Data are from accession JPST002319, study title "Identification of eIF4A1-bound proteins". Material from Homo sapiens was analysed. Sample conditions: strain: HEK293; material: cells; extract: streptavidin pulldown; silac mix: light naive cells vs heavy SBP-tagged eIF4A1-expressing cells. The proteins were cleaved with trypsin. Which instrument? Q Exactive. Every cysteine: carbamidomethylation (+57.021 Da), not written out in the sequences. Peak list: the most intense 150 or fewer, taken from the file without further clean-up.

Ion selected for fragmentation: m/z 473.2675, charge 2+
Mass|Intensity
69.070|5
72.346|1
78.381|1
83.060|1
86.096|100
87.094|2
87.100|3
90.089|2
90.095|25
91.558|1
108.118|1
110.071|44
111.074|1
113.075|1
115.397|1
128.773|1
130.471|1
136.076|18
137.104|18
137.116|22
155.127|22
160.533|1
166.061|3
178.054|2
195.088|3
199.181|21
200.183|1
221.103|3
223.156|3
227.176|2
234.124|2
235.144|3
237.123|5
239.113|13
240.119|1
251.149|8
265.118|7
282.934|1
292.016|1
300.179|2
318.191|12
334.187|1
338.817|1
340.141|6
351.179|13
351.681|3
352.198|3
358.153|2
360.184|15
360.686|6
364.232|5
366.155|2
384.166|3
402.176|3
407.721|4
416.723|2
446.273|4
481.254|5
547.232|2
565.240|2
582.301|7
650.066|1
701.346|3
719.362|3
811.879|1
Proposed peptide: ILHTYYK[Label:13C(6)15N(2)] 99%
Molecular formula: C40[13C]6H68N8[15N]2O11 | Matched intensity: 79% | Bonds covered: 6 of 6 | Precursor neutral mass: 944.520 Da | Residues whose order the peaks leave open: none
Assigned peaks: 86.096 [imm(L/I)]; 110.071 [imm(H)]; 137.116 [y1-H2O]; 155.127 [y1]; 199.181 [a2]; 136.076 [imm(Y)]; 360.184 [y5 2+]; 351.179 [y5-H2O 2+]; 239.113 [int. HT]; 318.191 [y2]; 251.149 [int. LH]; 582.301 [y4]; 265.118 [int. TY]; 360.686 [y5 2+ iso1]; 237.123 [int. TY-CO]; 364.232 [b3]; 481.254 [y3]; 407.721 [y6-H2O 2+]; 402.176 [int. HTY]; 719.362 [y5]; 87.100 [imm(L/I) iso1]; 352.198 [int. LHT]; 701.346 [y5-H2O]; 221.103 [int. HT-H2O]; 351.681 [y5-H2O 2+ iso1]; 223.156 [int. LH-CO]; 384.166 [int. HTY-H2O]; 227.176 [b2]; 416.723 [y6 2+]; 565.240 [int. HTYY]; 300.179 [y2-H2O]; 334.187 [int. LHT-H2O]; 111.074 [imm(H) iso1]; 200.183 [a2 iso1]; 240.119 [int. HT iso1]